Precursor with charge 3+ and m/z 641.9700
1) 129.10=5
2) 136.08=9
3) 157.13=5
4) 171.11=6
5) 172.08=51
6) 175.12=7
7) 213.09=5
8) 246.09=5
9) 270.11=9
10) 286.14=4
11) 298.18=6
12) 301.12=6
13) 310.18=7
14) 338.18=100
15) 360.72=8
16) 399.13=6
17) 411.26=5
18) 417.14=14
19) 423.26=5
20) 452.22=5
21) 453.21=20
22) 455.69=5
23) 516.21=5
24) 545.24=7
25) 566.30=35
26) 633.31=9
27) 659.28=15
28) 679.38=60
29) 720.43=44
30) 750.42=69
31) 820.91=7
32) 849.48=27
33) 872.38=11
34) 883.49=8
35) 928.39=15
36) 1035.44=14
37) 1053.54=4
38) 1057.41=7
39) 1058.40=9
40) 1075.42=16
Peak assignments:
* 175.12 = y(1) +R
* 338.18 = y(2) +Y
* 453.21 = y(3) +D
* 566.30 = y(4) +L
* 679.38 = y(5) +L
* 750.42 = y(6) +A
* 849.48 = y(7) +V
* 1053.54 = y(9) +GM(ox)
* 633.31 = y(11)++ +PD
* 171.11 = b(2) +IG
* 545.24 = b(5) +ENM
* 659.28 = b(6) +N
* 928.39 = b(9) +PDG
* 1075.42 = b(10) +M(ox)
* 1057.41 = b(10)-H2O
* 1058.40 = b(10)-NH3
* 213.09 = int. PD
* 246.09 = int. NM
* 270.11 = int. PDG
* 301.12 = int. GEN
* 417.14 = int. PDGM(ox)
* 516.21 = int. PDGM(ox)V
* 136.08 = imm(Y)
Possible sequences:
#1 IGENMNPDGM(ox)VALLDYR, probability 0.99
Chemical formula: C81H130N22O28S2
Theoretical neutral mass: 1922.8866 Da
Matched intensity: 70%
Protein match: Translationally-controlled tumor protein (TPT1, P13693)
Precursor neutral mass: 1922.888 Da
Residues whose order the peaks leave open: I1-G2, E3-M5, P7-D8

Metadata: Sample source (organism): Homo sapiens. Fragmentation was done with HCD.